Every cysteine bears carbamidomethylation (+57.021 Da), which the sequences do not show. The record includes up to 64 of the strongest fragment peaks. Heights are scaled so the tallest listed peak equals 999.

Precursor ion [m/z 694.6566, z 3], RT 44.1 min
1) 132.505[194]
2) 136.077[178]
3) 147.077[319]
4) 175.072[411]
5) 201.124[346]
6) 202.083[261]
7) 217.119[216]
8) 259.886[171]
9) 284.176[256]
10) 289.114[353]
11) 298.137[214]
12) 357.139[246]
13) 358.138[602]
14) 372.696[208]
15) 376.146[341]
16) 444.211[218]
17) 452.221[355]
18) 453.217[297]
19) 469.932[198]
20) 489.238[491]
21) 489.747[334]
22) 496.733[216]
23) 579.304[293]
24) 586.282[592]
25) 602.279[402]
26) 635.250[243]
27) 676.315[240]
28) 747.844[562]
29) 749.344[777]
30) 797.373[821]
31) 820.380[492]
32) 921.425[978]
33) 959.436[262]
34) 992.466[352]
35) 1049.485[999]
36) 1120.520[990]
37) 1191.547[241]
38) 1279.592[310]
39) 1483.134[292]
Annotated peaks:
284.176 → y2
602.279 → y5
749.344 → y6
820.380 → y7
921.425 → y8
992.466 → y9
496.733 → y9++
1049.485 → y10
1120.520 → y11
1191.547 → y12
747.844 → y15++
797.373 → y16++
175.072 → b2
289.114 → b3
376.146 → b4
489.238 → b5
358.138 → b4-H2O
959.436 → b20-H2O++
147.077 → a2
201.124 → int(SL)
202.083 → int(SN)
Interpretation: SSNSLVTDSAAGATAFSCAHK (99%)
Elemental formula: C85H136N26O33S | Intensity explained: 69% | Bond coverage: 14 of 20 | Protein match: Alkaline phosphatase (AO090120000280, Q2U6D9) | Residues: 141-161 | Species: Aspergillus oryzae | Residues the ladder does not order: T7-S9, S17-A19, H20-K21

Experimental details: Species in the dataset: Lathyrus oleraceus and Aspergillus oryzae RIB40. Conditions of this sample: material: aqueous extract of colonized pea; time: 7 days; medium: whole yellow pea (solid-state fermentation). Proteins were cut into peptides with trypsin. Acquisition instrument: Orbitrap Exploris 480.